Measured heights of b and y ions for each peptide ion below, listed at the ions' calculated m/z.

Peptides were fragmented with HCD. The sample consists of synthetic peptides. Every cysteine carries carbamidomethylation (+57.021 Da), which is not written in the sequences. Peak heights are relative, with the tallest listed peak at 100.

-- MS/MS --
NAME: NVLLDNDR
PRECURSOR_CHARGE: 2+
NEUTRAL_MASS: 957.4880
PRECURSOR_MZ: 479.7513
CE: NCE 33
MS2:
'632.300': 100 <y5>
'214.119': 78 <b2>
'745.384': 62 <y6>
'404.189': 42 <y3>
'175.119': 32 <y1>
'844.452': 11 <y7>
'327.203': 6 <b3>

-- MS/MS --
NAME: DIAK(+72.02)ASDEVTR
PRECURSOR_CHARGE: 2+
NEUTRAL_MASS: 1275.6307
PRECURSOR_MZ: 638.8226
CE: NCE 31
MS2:
'777.374': 100 <y7>
'706.337': 47 <y6>
'229.118': 43 <b2>
'1048.527': 33 <y9>
'977.490': 27 <y8>
'300.155': 15 <b3>
'489.249': 13 <y8 2+>
'504.278': 11 <y4>
'175.119': 8 <y1>
'524.767': 8 <y9 2+>
'276.167': 7 <y2>
'619.305': 7 <y5>
'500.271': 7 <b4>
'375.235': 5 <y3>
'387.187': 3 <b7 2+>
'571.309': 2 <b5>
'658.341': 1 <b6>
'902.410': 1 <b8>
'389.190': 1 <y7 2+>
'501.243': 1 <b9 2+>
'773.368': 1 <b7>
'1102.526': 1 <b10>

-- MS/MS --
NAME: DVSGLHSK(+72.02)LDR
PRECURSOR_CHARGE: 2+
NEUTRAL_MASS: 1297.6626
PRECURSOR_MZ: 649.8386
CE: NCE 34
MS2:
'175.119': 100 <y1>
'215.103': 66 <b2>
'827.437': 34 <y6>
'690.378': 29 <y5>
'472.240': 24 <b5>
'542.791': 24 <y9 2+>
'1084.575': 22 <y9>
'414.222': 19 <y6 2+>
'302.135': 12 <b3>
'997.543': 11 <y8>
'290.146': 8 <y2>
'499.275': 7 <y8 2+>
'359.156': 7 <b4>
'592.325': 6 <y10 2+>
'603.346': 6 <y4>
'940.521': 5 <y7>
'470.764': 5 <y7 2+>
'696.331': 4 <b7>
'609.299': 4 <b6>
'403.230': 4 <y3>

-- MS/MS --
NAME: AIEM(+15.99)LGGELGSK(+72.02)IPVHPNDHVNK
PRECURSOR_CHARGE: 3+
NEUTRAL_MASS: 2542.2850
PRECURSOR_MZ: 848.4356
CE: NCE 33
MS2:
'1156.586': 100 <y10>
'823.406': 46 <y7>
'985.508': 34 <y18 2+>
'461.206': 20 <b4>
'185.128': 19 <b2>
'807.423': 19 <y14 2+>
'960.465': 18 <y8>
'314.171': 16 <b3>
'261.156': 15 <y2>
'578.797': 14 <y10 2+>
'863.965': 14 <y15 2+>
'497.283': 14 <y4>
'1042.050': 13 <y19 2+>
'1269.670': 13 <y11>
'956.997': 9 <y17 2+>
'480.736': 7 <y8 2+>
'792.421': 6 <b15 2+>
'778.913': 5 <y13 2+>
'360.224': 5 <y3>
'574.291': 5 <b5>
'1613.839': 4 <y14>
'928.487': 4 <y16 2+>
'817.376': 4 <b8>
'1115.568': 4 <y20 2+>
'1469.786': 4 <y12>
'635.339': 3 <y11 2+>
'735.397': 3 <y12 2+>
'1059.533': 3 <y9>
'1556.818': 3 <y13>
'147.113': 3 <y1>
'1180.089': 3 <y21 2+>
'1236.631': 3 <y22 2+>
'726.353': 3 <y6>
'612.310': 2 <y5>
'631.312': 2 <b6>
'930.460': 2 <b9>
'987.482': 1 <b10>
'688.333': 1 <b7>
'1726.923': 1 <y15>